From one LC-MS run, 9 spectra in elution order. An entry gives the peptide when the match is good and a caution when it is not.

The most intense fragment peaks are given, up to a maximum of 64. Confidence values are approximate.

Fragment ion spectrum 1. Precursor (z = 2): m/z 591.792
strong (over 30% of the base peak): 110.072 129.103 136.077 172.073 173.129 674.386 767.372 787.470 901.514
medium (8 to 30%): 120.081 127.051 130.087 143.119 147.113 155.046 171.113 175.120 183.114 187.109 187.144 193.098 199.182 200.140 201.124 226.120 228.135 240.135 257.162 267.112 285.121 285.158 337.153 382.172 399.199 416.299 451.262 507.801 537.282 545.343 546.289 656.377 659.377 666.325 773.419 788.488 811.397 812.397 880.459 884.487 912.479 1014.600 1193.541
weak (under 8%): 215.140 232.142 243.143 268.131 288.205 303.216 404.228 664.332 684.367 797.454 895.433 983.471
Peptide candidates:
1) GGSTITEFQSR (confidence 90%)
Observed mass: 1181.569 Da
Assigned peaks:
  175.120 y1
  537.282 y4
  666.325 y5
  767.372 y6
  880.459 y7
  285.121 b4-H2O
  120.081 imm. F

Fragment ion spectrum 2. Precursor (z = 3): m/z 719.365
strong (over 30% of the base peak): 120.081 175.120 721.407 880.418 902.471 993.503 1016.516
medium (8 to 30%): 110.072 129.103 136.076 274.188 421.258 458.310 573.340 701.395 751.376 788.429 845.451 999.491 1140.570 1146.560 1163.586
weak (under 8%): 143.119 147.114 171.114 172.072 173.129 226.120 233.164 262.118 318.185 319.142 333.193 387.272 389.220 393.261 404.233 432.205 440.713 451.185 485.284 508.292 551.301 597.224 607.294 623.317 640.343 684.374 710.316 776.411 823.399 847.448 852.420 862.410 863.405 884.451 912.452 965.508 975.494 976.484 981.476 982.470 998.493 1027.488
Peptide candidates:
1) GLLHSDQELFNGGSQDALVR (confidence 99%)
Observed mass: 2155.073 Da
Assigned peaks:
  175.120 y1
  274.188 y2
  387.272 y3
  458.310 y4
  573.340 y5
  701.395 y6
  788.429 y7
  845.451 y8
  902.471 y9
  1016.516 y10
  1163.586 y11
  171.114 b2
  421.258 b4
  508.292 b5
  623.317 b6
  751.376 b7
  880.418 b8
  440.713 b8++
  993.503 b9
  1140.570 b10
  684.374 y6-NH3
  999.491 y10-NH3
  1146.560 y11-NH3
  862.410 b8-H2O
  432.205 b8-NH3++
  975.494 b9-H2O
  976.484 b9-NH3
  143.119 a2
  393.261 a4
  852.420 a8
  965.508 a9
  172.072 internal NG
  262.118 internal FN
  319.142 internal FNG
  110.072 imm. H
  120.081 imm. F

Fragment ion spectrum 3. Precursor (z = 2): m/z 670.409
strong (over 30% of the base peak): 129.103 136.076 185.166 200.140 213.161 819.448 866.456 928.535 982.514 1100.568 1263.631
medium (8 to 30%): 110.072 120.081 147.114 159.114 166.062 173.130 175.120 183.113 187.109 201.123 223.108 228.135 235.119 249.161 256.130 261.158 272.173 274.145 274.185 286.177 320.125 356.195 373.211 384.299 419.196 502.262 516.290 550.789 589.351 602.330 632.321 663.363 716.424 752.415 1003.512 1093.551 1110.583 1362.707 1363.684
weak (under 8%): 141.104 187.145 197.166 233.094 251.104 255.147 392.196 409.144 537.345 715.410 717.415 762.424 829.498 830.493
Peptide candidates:
1) KLGLPILNVMNK (confidence 90%)
Observed mass: 1338.803 Da
Assigned peaks:
  147.114 y1
  261.158 y2
  392.196 y3
  928.535 y8
  129.103 y1-H2O
Likely interfering peptide: VLYSSVVYPHNYGFIPR [z=3] - y1 175.120, b2 213.161, y2 272.173, y7 866.456, y8 1003.512, y9 1100.568, y10 1263.631

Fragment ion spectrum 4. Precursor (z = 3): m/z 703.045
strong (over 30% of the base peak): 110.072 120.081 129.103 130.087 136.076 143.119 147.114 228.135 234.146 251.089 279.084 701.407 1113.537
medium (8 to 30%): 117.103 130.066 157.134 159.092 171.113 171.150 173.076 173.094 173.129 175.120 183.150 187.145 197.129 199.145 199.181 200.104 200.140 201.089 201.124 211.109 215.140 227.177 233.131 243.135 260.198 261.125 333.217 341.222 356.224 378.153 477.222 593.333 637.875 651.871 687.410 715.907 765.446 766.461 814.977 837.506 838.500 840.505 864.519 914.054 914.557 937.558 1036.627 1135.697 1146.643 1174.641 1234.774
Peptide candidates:
1) VQLLEIAQVPDQHVNEFK (confidence 60%)
Observed mass: 2106.113 Da
Assigned peaks:
  147.114 y1
  1113.537 y9
  228.135 b2
  341.222 b3
  129.103 y1-H2O
  130.087 y1-NH3
  211.109 b2-NH3
  200.140 a2
  110.072 imm. H
  120.081 imm. F

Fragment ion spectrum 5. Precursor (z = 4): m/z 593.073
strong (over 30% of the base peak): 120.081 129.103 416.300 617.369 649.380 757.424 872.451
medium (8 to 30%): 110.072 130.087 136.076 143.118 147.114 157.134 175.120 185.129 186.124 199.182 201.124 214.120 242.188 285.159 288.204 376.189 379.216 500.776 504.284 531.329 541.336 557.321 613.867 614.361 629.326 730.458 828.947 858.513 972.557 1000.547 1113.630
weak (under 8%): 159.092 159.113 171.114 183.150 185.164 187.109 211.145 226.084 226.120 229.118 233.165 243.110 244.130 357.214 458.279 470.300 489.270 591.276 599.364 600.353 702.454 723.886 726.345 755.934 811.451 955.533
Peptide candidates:
1) VSDLLGQPLSHAAQLIHDEVAR (confidence 60%)
Observed mass: 2368.263 Da
Assigned peaks:
  175.120 y1
  726.345 y6
  723.886 y13++
  828.947 y15++
  187.109 b2
  159.113 a2
  110.072 imm. H

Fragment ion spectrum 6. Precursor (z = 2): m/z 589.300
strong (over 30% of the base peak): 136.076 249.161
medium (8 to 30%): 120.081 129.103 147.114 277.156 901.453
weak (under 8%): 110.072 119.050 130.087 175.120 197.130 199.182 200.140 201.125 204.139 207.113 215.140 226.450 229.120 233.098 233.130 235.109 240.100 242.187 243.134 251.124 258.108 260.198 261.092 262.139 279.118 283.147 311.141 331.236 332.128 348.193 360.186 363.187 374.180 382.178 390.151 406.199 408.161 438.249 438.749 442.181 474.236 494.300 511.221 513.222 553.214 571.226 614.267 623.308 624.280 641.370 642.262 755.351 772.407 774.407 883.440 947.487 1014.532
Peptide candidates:
1) YLEMFYALK (confidence 99%)
Observed mass: 1176.585 Da
Assigned peaks:
  147.114 y1
  260.198 y2
  331.236 y3
  494.300 y4
  641.370 y5
  772.407 y6
  901.453 y7
  1014.532 y8
  277.156 b2
  406.199 b3
  129.103 y1-H2O
  130.087 y1-NH3
  242.187 y2-H2O
  883.440 y7-H2O
  249.161 a2
  207.113 internal YA-CO
  215.140 internal LE-CO
  233.098 internal EM-CO
  235.109 internal YA
  243.134 internal LE
  251.124 internal MF-CO
  261.092 internal EM
  279.118 internal MF
  283.147 internal FY-CO
  311.141 internal FY
  348.193 internal YAL
  382.178 internal FYA
  390.151 internal EMF-H2O
  408.161 internal EMF
  442.181 internal MFY
  513.222 internal MFYA
  571.226 internal EMFY
  120.081 imm. F
  136.076 imm. Y

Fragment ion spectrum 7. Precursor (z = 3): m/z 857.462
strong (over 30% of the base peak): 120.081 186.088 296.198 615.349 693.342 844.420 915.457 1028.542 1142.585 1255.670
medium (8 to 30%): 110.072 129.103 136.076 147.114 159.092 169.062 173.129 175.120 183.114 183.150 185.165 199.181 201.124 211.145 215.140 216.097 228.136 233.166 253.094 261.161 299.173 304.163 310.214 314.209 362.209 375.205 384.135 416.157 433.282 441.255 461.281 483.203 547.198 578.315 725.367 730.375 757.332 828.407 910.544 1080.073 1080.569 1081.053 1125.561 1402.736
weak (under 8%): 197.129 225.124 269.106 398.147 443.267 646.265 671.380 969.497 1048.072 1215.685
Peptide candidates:
1) GQIIGWQNIELISDRPLETM(ox)LK (confidence 60%)
Observed mass: 2569.364 Da
Assigned peaks:
  147.114 y1
  1080.073 y18++
  186.088 b2
  299.173 b3
  129.103 y1-H2O
  169.062 b2-NH3
  159.092 imm. W
  1080.569 y18++ iso1

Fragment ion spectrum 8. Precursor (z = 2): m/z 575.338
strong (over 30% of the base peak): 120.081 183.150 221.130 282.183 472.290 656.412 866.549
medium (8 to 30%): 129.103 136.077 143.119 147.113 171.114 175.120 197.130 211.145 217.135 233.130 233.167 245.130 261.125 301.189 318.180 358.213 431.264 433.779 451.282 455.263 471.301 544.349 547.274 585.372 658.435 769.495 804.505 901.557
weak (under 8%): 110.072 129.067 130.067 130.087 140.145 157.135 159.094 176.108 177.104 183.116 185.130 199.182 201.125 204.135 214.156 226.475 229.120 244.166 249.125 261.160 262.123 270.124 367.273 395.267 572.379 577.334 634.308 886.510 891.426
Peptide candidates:
1) TFPFILLGNK (confidence 99%)
Observed mass: 1148.661 Da
Assigned peaks:
  147.113 y1
  261.160 y2
  318.180 y3
  431.264 y4
  544.349 y5
  804.505 y7
  901.557 y8
  451.282 y8++
  249.125 b2
  129.103 y1-H2O
  130.087 y1-NH3
  221.130 a2
  358.213 internal PFI
  471.301 internal PFIL
  120.081 imm. F

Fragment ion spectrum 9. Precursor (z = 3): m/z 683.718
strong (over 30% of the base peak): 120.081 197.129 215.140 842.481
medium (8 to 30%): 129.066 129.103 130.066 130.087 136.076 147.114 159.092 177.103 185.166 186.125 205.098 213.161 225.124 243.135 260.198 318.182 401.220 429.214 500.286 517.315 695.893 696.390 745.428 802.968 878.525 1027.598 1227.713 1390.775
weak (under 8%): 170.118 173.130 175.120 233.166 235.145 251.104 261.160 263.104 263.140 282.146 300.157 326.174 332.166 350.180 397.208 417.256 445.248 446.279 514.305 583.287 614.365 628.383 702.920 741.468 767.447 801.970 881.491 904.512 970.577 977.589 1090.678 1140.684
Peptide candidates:
1) EIGFIVYSIGKPLDAWLK (confidence 99%)
Observed mass: 2048.132 Da
Assigned peaks:
  147.114 y1
  260.198 y2
  446.279 y3
  517.315 y4
  745.428 y6
  842.481 y7
  970.577 y8
  1027.598 y9
  514.305 y9++
  1140.684 y10
  1227.713 y11
  614.365 y11++
  1390.775 y12
  695.893 y12++
  801.970 y14++
  243.135 b2
  300.157 b3
  129.103 y1-H2O
  130.087 y1-NH3
  500.286 y4-NH3
  225.124 b2-H2O
  282.146 b3-H2O
  429.214 b4-H2O
  215.140 a2
  177.103 internal GF-CO
  185.166 internal IV-CO
  186.125 internal GK
  205.098 internal GF
  213.161 internal IV
  233.166 internal FI-CO
  235.145 internal VY-CO
  251.104 internal YS
  261.160 internal FI
  263.140 internal VY
  318.182 internal IGF
  326.174 internal PLD
  397.208 internal PLDA
  583.287 internal PLDAW
  120.081 imm. F
  136.076 imm. Y
  159.092 imm. W
  696.390 y12++ iso1

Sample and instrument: For digestion, trypsin was used. MS2 fragmentation method: HCD.